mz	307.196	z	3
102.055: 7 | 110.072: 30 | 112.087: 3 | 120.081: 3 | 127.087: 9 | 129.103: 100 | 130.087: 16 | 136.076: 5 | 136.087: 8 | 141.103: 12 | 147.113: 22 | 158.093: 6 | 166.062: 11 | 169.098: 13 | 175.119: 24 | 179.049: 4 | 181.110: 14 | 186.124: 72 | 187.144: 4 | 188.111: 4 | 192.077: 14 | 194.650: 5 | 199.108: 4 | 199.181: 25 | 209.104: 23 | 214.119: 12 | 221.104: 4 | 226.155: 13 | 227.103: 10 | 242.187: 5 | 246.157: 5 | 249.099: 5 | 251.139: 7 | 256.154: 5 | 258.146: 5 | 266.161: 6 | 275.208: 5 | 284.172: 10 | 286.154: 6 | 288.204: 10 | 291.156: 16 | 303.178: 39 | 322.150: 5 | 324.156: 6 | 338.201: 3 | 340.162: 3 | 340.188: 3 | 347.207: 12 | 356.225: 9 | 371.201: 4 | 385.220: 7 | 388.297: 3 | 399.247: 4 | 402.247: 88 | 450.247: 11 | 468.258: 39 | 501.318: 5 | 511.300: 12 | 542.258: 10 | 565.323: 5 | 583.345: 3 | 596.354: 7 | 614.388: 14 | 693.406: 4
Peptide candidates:
#1 ILPKPSHK [confident, 99%]
Modified residues: none | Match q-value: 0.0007 | Measured neutral mass: 918.566 Da | Residues whose order the peaks leave open: none
Peak assignments:
| m/z | ion |
|---|---|
| 110.072 | imm. H |
| 129.103 | y1-H2O |
| 130.087 | y1-NH3 |
| 147.113 | y1 |
| 199.181 | a2 |
| 266.161 | y2-H2O |
| 284.172 | y2 |
| 322.150 | internal-PSH |
| 338.201 | y6-H2O^2+ |
| 347.207 | y6^2+ |
| 371.201 | y3 |
| 450.247 | y4-H2O |
| 468.258 | y4 |
| 596.354 | y5 |
| 693.406 | y6 |

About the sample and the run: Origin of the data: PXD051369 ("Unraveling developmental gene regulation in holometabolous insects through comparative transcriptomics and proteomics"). The sample comes from Bombyx mori. Recorded for this sample: material: whole animal; time: pupa, day 3 post-pupation; stage: pupa. Proteins were cut into peptides with trypsin. Tandem mass spectra were obtained on Orbitrap Exploris 480 by means of HCD fragmentation.